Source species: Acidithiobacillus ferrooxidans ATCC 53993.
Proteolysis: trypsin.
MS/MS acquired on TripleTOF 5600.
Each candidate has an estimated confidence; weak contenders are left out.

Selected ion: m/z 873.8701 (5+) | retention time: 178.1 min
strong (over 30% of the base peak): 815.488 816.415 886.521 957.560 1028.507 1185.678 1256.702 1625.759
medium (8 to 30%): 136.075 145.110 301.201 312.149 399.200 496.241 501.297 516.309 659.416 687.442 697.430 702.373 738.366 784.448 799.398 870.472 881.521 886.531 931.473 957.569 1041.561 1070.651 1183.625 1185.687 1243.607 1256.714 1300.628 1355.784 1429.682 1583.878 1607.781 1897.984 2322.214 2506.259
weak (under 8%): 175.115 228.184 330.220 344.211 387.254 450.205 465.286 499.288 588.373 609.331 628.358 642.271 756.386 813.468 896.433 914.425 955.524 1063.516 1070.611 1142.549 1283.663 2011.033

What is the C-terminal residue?
R = arginine.

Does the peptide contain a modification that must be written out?
Yes. To be listed: an iTRAQ 4-plex tag on the N-terminus, an iTRAQ 4-plex tag on K2 and an iTRAQ 4-plex tag on K22.

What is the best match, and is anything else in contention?
[iTRAQ4plex]-NK[iTRAQ4plex]GVQAALDAVLDYLPSPVDIK[iTRAQ4plex]PVEGTNPDNGEEIVR (0.99)

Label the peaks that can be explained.
1625.759 is y15; 815.488 is b5; 816.415 is y7; 1028.507 is y9; 697.430 is int. PVDIK[iTRAQ4plex]; 136.075 is Y immonium; 1583.878 is b13; 1355.784 is b11; 957.569 is b7; 886.531 is b6; 2506.259 is y22; 1300.628 is y12; 1256.714 is b10; 1429.682 is y13; 687.442 is b4; 1185.687 is b9; 516.309 is y4; 1070.651 is b8; 145.110 is whole tag; 1897.984 is y16; 2322.214 is y20; 702.373 is y6; 496.241 is int. PSPVD; 870.472 is precursor-NH3^5; 1607.781 is y15-H2O; 799.398 is y7-NH3; 1243.607 is y11; 588.373 is b3; 499.288 is y4-NH3; 2011.033 is y17; 914.425 is y8-NH3; 1142.549 is y10